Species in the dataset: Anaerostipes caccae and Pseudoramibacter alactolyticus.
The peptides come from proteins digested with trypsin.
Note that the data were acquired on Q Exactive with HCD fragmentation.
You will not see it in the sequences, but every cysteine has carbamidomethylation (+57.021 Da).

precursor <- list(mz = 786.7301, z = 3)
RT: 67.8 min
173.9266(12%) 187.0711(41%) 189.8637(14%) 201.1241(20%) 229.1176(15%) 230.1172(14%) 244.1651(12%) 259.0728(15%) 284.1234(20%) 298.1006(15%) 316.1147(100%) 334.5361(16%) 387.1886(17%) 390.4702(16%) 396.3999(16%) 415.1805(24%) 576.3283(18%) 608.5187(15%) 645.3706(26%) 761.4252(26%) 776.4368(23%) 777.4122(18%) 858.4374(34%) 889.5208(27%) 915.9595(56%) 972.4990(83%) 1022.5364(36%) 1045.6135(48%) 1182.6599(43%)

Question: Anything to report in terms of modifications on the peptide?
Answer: Yes. Mods: deamidation on N1.

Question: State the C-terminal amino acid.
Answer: K, lysine.

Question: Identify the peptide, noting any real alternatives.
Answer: N(deam)AEVIDEEFQHGVISLGCLVK, 0.95

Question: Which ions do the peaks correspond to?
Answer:
187.0711 b2
201.1241 internal IS
229.1176 internal EV
298.1006 b3-18
316.1147 b3
387.1886 a4
415.1805 b4
576.3283 y5
776.4368 y7
858.4374 y15^2
889.5208 y8
915.9595 y16^2
972.4990 y17^2
1045.6135 y10
1182.6599 y11

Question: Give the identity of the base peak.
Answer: mz=316.1147; ion=b3; description=the first 3 residues (NAE), charge 1+